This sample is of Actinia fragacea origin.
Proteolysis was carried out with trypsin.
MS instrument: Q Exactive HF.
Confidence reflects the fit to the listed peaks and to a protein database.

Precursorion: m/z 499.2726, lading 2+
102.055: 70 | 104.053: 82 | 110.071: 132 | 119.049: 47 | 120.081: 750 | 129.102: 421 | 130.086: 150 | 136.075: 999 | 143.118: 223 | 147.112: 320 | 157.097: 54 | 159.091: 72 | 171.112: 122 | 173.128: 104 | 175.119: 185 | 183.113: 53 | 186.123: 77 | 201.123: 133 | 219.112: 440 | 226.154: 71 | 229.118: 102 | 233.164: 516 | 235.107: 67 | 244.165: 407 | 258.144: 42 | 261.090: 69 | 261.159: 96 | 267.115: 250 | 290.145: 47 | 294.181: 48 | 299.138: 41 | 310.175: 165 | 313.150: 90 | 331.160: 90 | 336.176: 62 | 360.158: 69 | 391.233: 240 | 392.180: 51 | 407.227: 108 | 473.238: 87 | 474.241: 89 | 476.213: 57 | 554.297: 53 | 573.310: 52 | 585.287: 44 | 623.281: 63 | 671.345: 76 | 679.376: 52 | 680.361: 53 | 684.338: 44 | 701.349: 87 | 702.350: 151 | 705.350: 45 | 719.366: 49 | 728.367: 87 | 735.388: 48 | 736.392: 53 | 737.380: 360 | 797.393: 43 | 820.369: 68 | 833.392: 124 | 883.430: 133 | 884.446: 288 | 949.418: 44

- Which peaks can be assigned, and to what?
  {"y1": 147.11, "y2": 244.17, "y3": 407.23, "y6": 680.36, "y7": 737.38, "y8": 884.45, "b2": 261.16, "y1-H2O": 129.10, "y1-NH3": 130.09, "y2-H2O": 226.15, "y7-H2O": 719.37, "a2": 233.16, "int AY": 235.11, "int GTTA": 331.16, "imm(F)": 120.08, "imm(Y)": 136.08}

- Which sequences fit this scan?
  * IFGTTAYPK 99%

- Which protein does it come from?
  Uncharacterized protein LOC116298301 (LOC116298301, A0A6P8I501, Actinia tenebrosa), residues 107 to 115.

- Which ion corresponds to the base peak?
  Ion imm(Y) is the peak at m/z 136.075: the immonium ion of tyrosine.

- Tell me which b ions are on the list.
  b2.